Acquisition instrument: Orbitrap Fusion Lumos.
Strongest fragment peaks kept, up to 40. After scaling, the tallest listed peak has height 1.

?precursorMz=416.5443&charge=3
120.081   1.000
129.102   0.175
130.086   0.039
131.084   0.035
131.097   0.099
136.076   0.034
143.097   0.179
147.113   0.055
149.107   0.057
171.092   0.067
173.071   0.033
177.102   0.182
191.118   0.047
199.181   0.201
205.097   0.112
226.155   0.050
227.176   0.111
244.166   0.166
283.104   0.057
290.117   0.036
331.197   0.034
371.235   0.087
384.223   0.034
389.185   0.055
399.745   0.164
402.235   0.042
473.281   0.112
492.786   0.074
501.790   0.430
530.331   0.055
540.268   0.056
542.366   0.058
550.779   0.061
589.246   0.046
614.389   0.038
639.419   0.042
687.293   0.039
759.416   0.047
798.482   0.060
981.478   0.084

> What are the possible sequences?
FGFGT[Phospho]KKASPK (99%)

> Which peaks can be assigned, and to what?
120.081 F immonium
129.102 y1-H2O+
130.086 y1-NH3+
147.113 y1+
177.102 a2+
205.097 b2+
226.155 y2-H2O+
244.166 y2+
331.197 y3+
371.235 y7-H3PO4++
384.223 y4-H2O+
399.745 y8-H3PO4++
402.235 y4+
473.281 y9-H3PO4++
501.790 y10-H3PO4++
530.331 y5+
550.779 y10++
798.482 y8-H3PO4+

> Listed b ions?
b2.

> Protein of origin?
Chlorophyll a-b binding protein CP29.2, chloroplastic (LHCB4.2, Q9XF88), residues 33 to 43.

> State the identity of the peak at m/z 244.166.
m/z 244.166, ion y2+, the last 2 residues (PK), charge 1+.

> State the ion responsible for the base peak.
Assignment for m/z 120.081: F immonium, i.e. the immonium ion of phenylalanine.